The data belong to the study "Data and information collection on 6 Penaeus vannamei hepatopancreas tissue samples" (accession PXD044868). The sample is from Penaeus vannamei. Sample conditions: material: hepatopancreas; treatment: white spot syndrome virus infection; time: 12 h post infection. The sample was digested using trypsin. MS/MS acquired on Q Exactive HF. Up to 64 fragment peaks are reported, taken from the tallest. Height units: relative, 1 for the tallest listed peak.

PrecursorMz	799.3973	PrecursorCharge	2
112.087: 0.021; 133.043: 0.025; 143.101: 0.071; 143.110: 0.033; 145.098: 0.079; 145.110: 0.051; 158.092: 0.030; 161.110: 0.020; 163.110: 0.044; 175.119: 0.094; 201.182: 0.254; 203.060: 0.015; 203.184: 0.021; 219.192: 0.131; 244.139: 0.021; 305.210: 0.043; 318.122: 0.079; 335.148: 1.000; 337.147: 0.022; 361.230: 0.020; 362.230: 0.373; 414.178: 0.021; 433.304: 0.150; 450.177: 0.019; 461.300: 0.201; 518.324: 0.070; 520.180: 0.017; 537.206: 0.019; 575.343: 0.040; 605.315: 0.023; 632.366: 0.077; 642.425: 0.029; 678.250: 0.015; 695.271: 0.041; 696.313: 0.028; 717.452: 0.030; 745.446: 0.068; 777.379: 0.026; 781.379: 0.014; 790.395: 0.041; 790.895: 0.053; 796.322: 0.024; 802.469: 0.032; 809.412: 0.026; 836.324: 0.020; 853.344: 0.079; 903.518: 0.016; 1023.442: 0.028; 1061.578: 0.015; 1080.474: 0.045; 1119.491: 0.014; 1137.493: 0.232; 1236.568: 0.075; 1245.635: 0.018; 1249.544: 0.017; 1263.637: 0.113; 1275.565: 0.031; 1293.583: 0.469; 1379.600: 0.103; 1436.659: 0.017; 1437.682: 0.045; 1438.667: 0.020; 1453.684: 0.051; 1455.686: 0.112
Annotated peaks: 175.12: y1+, 335.15: y2+, 450.18: y3+, 537.21: y4+, 695.27: y6+, 796.32: y7+, 853.34: y8+, 1023.44: y10+, 1080.47: y11+, 1137.49: y12+, 1236.57: y13+, 362.23: b1+, 461.30: b2+, 518.32: b3+, 575.34: b4+, 632.37: b5+, 745.45: b6+, 802.47: b7+, 903.52: b8+, 1061.58: b10+, 1263.64: b12+, 158.09: y1-NH3+, 318.12: y2-NH3+, 520.18: y4-NH3+, 678.25: y6-NH3+, 836.32: y8-NH3+, 1119.49: y12-H2O+, 1245.64: b12-H2O+, 433.30: a2+, 717.45: a6+, 790.40: prec-H2O++, 790.90: prec-NH3++, 112.09: R-NH3 immonium, 133.04: C(cam) immonium, 305.21: intact tag
Call: [iTRAQ8plex]-GVGGGLGTGTSDC[Carbamidomethyl]R [0.99]
Mods: an iTRAQ 8-plex tag on the N-terminus and carbamidomethylation on C13 | Calculated mass: 1596.7833 Da | Error: -2.0 ppm | Bond coverage: 12 of 13 | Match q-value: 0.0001